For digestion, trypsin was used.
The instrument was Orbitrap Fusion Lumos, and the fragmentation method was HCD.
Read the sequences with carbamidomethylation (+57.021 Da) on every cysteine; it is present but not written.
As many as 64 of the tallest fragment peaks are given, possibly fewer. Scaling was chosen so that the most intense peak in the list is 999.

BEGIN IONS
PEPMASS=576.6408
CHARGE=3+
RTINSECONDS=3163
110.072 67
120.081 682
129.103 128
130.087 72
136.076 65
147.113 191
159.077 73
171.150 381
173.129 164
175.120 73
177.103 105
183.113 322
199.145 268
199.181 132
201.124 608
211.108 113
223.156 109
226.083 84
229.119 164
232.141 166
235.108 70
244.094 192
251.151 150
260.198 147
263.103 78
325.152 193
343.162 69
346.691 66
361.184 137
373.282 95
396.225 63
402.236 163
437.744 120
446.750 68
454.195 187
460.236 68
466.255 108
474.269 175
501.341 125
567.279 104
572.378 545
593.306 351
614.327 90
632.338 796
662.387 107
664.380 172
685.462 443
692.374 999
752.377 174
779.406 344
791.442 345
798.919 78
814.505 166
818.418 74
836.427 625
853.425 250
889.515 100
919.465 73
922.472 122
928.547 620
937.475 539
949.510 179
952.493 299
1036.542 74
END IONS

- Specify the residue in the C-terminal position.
  R, arginine.

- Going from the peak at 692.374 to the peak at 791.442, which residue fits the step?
  The step is 99.068; valine (V) has residue mass 99.068 and matches it.

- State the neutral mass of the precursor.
  1726.901 Da, obtained as 3 × (m/z − 1.00728).

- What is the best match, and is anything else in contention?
  HILGDGVVTGFGTIEGR - very strong, 99%

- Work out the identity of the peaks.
  y1 at 175.120 | y2 at 232.141 | y3 at 361.184 | y4 at 474.269 | y6 at 632.338 | y7 at 779.406 | y8 at 836.427 | y9 at 937.475 | y10 at 1036.542 | b2 at 251.151 | b6 at 593.306 | b7 at 692.374 | b7^2+ at 346.691 | b8 at 791.442 | b8^2+ at 396.225 | b9^2+ at 446.750 | b10 at 949.510 | y6-H2O at 614.327 | y8-H2O at 818.418 | y9-H2O at 919.465 | y9-H2O^2+ at 460.236 | b9-H2O^2+ at 437.744 | b10-H2O^2+ at 466.255 | a2 at 223.156 | a7 at 664.380 | int(TG) at 159.077 | int(VV-CO) at 171.150 | int(VT-CO) at 173.129 | int(VT-H2O) at 183.113 | int(VV) at 199.145 | int(VT) at 201.124 | int(LGDG) at 343.162 | immonium H at 110.072 | immonium F at 120.081

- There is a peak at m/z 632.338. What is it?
  The identity of the m/z 632.338 peak is y6: the last 6 residues (GTIEGR), charge 1+.